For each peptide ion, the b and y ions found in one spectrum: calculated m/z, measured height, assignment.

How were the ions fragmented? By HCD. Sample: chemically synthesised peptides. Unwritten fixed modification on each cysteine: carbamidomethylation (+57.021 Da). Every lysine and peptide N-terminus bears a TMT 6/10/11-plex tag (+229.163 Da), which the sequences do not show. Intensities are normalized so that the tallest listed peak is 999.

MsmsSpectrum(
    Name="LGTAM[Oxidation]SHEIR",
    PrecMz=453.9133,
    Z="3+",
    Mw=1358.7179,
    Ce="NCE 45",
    m_z=[175.119,277.656,288.203,321.172,343.254,400.276,417.246,501.323,554.305,572.361,641.337,719.396,806.428],
    intensity=[919,460,899,110,300,549,699,999,350,739,480,40,30],
    assignment=["y_1","y_4^2","y_2","y_5^2","b_1","b_2","y_3","b_3","y_4","b_4","y_5","b_5","b_6"]
)

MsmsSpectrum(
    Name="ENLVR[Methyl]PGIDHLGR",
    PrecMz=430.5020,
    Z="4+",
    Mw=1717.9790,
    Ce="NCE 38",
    m_z=[175.119,232.140,241.645,299.159,345.224,359.213,428.266,432.738,458.928,473.256,482.283,505.303,517.796,561.845,567.331,586.340,597.310,619.359,623.873,680.894,685.408,687.888,767.416,864.469],
    intensity=[220,490,200,30,739,130,100,70,20,240,210,280,20,60,50,200,60,999,20,50,110,30,40,30],
    assignment=["y_1","y_2","y_4^2","y_5^2","y_3","b_1","b_5^2","y_8^2","b_10^3","b_2","y_4","b_7^2","y_9^2","b_8^2","y_10^2","b_3","y_5","b_9^2","y_11^2","y_12^2","b_4","b_10^2","y_7","y_8"]
)

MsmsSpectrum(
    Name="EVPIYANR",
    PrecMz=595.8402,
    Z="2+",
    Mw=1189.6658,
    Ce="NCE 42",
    m_z=[175.119,289.162,359.213,458.281,523.262,555.334,636.346,668.418,733.399,831.481,832.468,902.518],
    intensity=[509,60,999,719,80,140,30,330,250,70,160,20],
    assignment=["y_1","y_2","b_1","b_2","y_4","b_3","y_5","b_4","y_6","b_5","y_7","b_6"]
)

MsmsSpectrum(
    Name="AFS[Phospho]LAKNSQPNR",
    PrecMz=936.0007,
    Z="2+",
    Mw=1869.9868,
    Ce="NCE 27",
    m_z=[175.119,301.207,386.215,448.276,514.273,601.305,628.867,712.366,715.348,785.901,799.395,848.945,1072.606,1143.643,1156.653,1256.727],
    intensity=[270,330,999,380,210,360,170,120,410,130,230,150,220,200,170,290],
    assignment=["y_1","b_1","y_3","b_2","y_4","y_5","y_9^2","y_10^2","y_6","y_11^2","b_5","b_11^2","y_7","y_8","b_6","y_9"]
)

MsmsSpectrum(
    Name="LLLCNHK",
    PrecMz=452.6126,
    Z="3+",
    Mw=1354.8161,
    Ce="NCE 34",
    m_z=[257.171,314.192,343.254,376.276,394.208,450.750,456.338,490.781,507.292,513.335,569.422,627.378,729.453,843.496],
    intensity=[100,20,60,999,20,10,150,10,20,70,100,30,40,30],
    assignment=["y_2^2","y_3^2","b_1","y_1","y_4^2","y_5^2","b_2","b_6^2","y_6^2","y_2","b_3","y_3","b_4","b_5"]
)